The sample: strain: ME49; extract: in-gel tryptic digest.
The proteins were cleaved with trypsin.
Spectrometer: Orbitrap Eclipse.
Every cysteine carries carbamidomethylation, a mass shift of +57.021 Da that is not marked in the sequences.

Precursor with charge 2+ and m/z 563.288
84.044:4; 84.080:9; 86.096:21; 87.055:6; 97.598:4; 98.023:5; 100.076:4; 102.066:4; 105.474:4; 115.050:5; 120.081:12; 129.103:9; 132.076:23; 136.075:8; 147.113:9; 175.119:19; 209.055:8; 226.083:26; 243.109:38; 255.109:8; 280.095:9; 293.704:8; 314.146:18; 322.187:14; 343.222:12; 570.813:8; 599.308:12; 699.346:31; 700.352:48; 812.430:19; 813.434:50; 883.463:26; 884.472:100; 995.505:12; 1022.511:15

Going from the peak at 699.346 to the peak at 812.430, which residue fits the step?
The difference is 113.084, which corresponds to leucine or isoleucine (L/I), residue mass 113.084.

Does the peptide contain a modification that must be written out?
Nope.

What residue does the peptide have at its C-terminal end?
Arginine, R.

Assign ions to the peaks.
243.11 b2, 699.35 y5, 226.08 b2-NH3, 883.46 y7, 86.10 immonium L/I, 812.43 y6, 175.12 y1, 314.15 b3, 322.19 y2, 120.08 immonium F, 87.06 a1, 84.04 immonium E-H2O

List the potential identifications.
{"NQALTFEFR": 0.99}

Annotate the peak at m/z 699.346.
m/z 699.346 is labelled y5, which refers to the last 5 residues (TFEFR), charge 1+.